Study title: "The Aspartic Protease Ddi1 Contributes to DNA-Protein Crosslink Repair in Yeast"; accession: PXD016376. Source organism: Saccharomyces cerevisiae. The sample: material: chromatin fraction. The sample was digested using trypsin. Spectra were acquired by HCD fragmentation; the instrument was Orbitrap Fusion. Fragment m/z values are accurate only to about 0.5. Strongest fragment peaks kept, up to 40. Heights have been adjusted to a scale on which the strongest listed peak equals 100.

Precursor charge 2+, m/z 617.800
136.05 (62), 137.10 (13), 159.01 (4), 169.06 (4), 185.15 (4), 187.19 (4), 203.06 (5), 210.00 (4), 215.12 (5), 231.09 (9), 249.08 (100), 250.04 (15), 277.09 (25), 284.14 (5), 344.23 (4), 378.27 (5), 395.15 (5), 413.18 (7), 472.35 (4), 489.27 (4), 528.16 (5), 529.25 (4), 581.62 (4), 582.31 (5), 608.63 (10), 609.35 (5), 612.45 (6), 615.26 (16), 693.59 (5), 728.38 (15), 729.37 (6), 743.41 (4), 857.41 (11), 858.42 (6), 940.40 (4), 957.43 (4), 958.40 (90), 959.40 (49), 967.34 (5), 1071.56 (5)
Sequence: YITELSDEEK[Label:13C(6)15N(2)] [secure]
PTMs: a heavy SILAC label on K10
Calculated monoisotopic mass: 1233.5856 Da
Matched intensity: 67%
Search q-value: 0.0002
Protein: Inositol hexakisphosphate and diphosphoinositol-pentakisphosphate kinase (VIP1, Q06685)
Protein positions: 448-457
Taxon: Saccharomyces cerevisiae
Neutral mass: 1233.585 Da
Residues whose order the peaks leave open: E9-K10
Fragment assignments:
136.05 62 none
137.10 13 none
159.01 4 none
169.06 4 none
185.15 4 none
187.19 4 none
203.06 5 none
210.00 4 none
215.12 5 none
231.09 9 none
249.08 100 a2
250.04 15 none
277.09 25 b2
284.14 5 y2
344.23 4 none
378.27 5 b3
395.15 5 y3-H2O
413.18 7 y3
472.35 4 none
489.27 4 b4-H2O
528.16 5 y4
529.25 4 none
581.62 4 none
582.31 5 none
608.63 10 precursor-H2O^2+
609.35 5 none
612.45 6 none
615.26 16 y5
693.59 5 none
728.38 15 y6
729.37 6 y6 isotope
743.41 4 none
857.41 11 y7
858.42 6 y7 isotope
940.40 4 y8-H2O
957.43 4 none
958.40 90 y8
959.40 49 y8 isotope
967.34 5 none
1071.56 5 y9